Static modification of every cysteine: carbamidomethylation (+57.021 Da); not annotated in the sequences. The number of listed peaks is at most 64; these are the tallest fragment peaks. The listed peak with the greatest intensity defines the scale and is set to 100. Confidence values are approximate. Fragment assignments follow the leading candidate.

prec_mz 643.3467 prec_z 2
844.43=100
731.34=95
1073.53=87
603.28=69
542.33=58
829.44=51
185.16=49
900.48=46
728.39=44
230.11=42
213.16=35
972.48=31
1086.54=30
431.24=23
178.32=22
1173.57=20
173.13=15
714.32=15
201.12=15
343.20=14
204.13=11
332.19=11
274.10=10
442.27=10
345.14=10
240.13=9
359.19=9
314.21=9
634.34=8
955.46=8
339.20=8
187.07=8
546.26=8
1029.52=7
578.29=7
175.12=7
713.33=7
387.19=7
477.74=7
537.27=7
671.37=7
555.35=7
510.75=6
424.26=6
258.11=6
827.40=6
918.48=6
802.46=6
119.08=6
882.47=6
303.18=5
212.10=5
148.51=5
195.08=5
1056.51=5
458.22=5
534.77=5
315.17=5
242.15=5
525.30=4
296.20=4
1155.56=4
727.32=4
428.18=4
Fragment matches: 173.13 VT-CO internal, 175.12 y1, 185.16 a2, 201.12 VT internal, 212.10 TQ-H2O internal, 213.16 b2, 230.11 TQ internal, 242.15 QL internal, 296.20 b3-H2O, 303.18 y2, 314.21 b3, 343.20 TQL internal, 424.26 b4-H2O, 431.24 y3, 442.27 b4, 477.74 y8-H2O++, 537.27 y9++, 546.26 y4, 555.35 b5, 578.29 y10-NH3++, 603.28 y5, 634.34 prec-H2O++, 713.33 y6-H2O, 714.32 y6-NH3, 731.34 y6, 827.40 y7-NH3, 844.43 y7, 955.46 y8-NH3, 972.48 y8, 1056.51 y9-NH3, 1073.53 y9, 1155.56 y10-NH3
Call: LVTQLQGDQQR 90% / LVTQIQGDQQR 10%
Mass alone cannot separate the I and L versions.
Elemental formula: C53H92N18O19 | Theoretical neutral mass: 1284.6786 Da | Error: +0.2 ppm | Matched intensity: 62% | Backbone bonds with an ion: 9 of 10 | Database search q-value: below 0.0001 | Neutral mass: 1284.679 Da | Residues whose order the peaks leave open: L1-V2

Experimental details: Experimental condition: organism: Homo sapiens; method: Orbitrap Fusion Lumos, trypsin digest, EThcD. Proteins were digested with trypsin. Fragmentation = HCD.